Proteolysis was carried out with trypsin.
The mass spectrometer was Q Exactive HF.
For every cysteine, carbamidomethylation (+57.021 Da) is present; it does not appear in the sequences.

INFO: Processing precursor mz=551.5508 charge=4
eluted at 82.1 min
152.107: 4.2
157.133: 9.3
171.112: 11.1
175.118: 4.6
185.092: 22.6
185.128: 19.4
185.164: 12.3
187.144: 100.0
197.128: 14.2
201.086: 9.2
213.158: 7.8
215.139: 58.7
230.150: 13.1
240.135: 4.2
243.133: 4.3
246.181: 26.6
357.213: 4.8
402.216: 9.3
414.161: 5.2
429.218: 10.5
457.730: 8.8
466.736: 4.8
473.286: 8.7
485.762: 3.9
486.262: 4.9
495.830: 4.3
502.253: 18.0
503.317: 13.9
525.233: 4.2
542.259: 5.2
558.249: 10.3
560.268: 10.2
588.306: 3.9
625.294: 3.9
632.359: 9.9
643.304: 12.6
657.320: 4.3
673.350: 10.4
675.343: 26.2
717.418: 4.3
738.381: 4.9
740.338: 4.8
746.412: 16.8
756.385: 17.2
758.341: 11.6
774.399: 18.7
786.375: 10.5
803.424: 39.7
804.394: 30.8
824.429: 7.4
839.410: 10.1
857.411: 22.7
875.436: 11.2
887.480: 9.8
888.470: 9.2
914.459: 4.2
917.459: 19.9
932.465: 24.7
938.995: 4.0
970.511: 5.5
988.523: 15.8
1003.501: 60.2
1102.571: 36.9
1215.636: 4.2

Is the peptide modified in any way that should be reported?
No, nothing to report.

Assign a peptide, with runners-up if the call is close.
ITITKDNTTIVAEGNEKEVK
Probability correct: 99%

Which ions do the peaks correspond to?
187.144 a2, 1003.501 y9, 215.139 b2, 803.424 y7, 1102.571 y10, 246.181 y2, 932.465 y8, 502.253 y9(2+), 988.523 b9, 197.128 b2-H2O, 503.317 y4, 230.150 internal TK, 185.164 internal IV-CO, 171.112 internal VA, 632.359 y5, 887.480 b8, 402.216 y7(2+), 201.086 internal AE, 457.730 y8-H2O(2+), 213.158 internal IV, 970.511 b9-H2O, 466.736 y8(2+), 357.213 y3-H2O, 914.459 y8-H2O, 485.762 b9-H2O(2+)

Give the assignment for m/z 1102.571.
m/z 1102.571: y10, the last 10 residues (VAEGNEKEVK), charge 1+.